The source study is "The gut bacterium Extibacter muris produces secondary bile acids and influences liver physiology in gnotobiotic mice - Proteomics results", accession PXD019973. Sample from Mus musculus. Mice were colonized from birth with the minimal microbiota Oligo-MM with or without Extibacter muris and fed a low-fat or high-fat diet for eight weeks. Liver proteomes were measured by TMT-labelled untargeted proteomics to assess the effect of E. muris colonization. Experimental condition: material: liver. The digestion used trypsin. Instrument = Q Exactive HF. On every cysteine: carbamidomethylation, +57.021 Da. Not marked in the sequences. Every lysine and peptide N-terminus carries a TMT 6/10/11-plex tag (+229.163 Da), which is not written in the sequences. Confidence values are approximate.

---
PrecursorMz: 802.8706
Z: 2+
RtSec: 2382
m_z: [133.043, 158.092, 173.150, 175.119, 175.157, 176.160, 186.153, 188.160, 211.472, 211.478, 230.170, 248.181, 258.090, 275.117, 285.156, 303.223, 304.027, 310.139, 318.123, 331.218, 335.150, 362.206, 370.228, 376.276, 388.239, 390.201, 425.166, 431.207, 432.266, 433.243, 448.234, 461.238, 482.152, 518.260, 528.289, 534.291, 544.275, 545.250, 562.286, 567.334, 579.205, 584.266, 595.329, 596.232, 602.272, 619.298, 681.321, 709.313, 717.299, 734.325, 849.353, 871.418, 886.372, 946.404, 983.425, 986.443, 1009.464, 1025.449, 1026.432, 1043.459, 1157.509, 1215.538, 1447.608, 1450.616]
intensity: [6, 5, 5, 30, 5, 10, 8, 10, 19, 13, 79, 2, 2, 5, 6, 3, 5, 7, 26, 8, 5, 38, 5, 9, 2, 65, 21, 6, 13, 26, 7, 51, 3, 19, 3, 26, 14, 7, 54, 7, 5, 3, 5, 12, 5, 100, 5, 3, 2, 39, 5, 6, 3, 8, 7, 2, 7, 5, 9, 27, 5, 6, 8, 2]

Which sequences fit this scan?
CATPPDDGNLCR
Estimated probability: 99%

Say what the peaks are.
{"175.119": "y_1", "335.150": "y_2", "448.234": "y_3", "619.298": "y_5", "734.325": "y_6", "849.353": "y_7", "946.404": "y_8", "1215.538": "y_11", "390.201": "b_1", "461.238": "b_2", "562.286": "b_3", "871.418": "b_6", "986.443": "b_7", "1043.459": "b_8", "1157.509": "b_9", "158.092": "y_1-NH3", "318.123": "y_2-NH3", "431.207": "y_3-NH3", "545.250": "y_4-NH3", "602.272": "y_5-NH3", "717.299": "y_6-NH3", "1026.432": "y_9-NH3", "544.275": "b_3-H2O", "1025.449": "b_8-H2O", "362.206": "a_1", "433.243": "a_2", "534.291": "a_3", "285.156": "int. GNL", "310.139": "int. PPD", "425.166": "int. PPDD", "596.232": "int. PPDDGN", "133.043": "C(cam) immonium", "230.170": "cleaved tag"}

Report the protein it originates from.
Sorbitol dehydrogenase (Sord, Q64442), residues 120 to 131.

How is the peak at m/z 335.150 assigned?
For m/z 335.150, the assignment is y_2: the last 2 residues (CR), charge 1+.

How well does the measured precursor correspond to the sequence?
Theory gives m/z 802.8716; the error is then -1.2 ppm.

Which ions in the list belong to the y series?
y1, y2, y3, y5, y6, y7, y8 and y11.